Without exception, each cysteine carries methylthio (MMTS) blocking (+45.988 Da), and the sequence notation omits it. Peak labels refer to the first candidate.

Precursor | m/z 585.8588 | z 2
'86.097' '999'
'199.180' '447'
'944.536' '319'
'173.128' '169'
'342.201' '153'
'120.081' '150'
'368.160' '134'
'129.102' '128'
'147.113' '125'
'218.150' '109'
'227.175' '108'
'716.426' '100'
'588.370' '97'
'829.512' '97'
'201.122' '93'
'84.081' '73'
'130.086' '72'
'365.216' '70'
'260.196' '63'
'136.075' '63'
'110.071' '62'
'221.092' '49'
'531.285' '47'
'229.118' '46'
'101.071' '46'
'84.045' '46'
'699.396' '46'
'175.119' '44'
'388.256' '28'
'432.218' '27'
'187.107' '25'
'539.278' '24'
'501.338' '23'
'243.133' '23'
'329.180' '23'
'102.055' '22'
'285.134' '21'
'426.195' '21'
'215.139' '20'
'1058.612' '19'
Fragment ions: y1 at 147.113, y2 at 260.196, y3 at 388.256, y4 at 501.338, y5 at 588.370, y6 at 716.426, y7 at 829.512, y8 at 944.536, b2 at 227.175, b3 at 342.201, y1-H2O at 129.102, y1-NH3 at 130.086, y6-NH3 at 699.396, a2 at 199.180, int SL-CO at 173.128, int SL at 201.122, int LD at 229.118, int LQS at 329.180, Q-NH3 immonium at 84.045, K-NH3 immonium at 84.081, L/I immonium at 86.097, Q immonium at 101.071
Proposed peptide: LLDLQSLQLK
Match confidence: 0.99
Next best: nothing close
PTMs: none
Calculated monoisotopic mass: 1169.7020 Da
Mass error: +0.9 ppm

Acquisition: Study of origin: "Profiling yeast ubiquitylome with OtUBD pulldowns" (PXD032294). Sampled organism(s): Saccharomyces cerevisiae. The sample: material: whole cell lysate, affinity pulldown eluate; medium: YPD; time: mid-exponential phase. Proteins were subjected to digestion with trypsin. Acquisition instrument: Q Exactive.